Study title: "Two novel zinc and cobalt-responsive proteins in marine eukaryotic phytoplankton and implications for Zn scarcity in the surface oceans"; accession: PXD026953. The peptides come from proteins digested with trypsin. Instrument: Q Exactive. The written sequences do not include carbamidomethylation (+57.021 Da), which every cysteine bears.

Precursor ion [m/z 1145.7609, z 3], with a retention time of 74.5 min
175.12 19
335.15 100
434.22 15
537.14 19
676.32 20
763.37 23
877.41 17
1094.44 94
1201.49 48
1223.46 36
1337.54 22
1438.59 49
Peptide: SGYCFEETNICTCDMETNEGCNSNQVCR (high)
Modified residues: only the fixed ones
Elemental formula: C132H203N41O55S6
Explained intensity: 83%
Cleavages seen: 8 of 27
Neutral mass: 3434.261 Da
Order taken from the database: S1-I10, C11-E16, N18-E19, G20-S23, N24-Q25
Fragment assignments: 335.15 is y2, 1094.44 is y9, 1438.59 is y12, 1201.49 is b10, 1337.54 is y11, 676.32 is y5, 175.12 is y1, 537.14 is int. CTCD, 434.22 is y3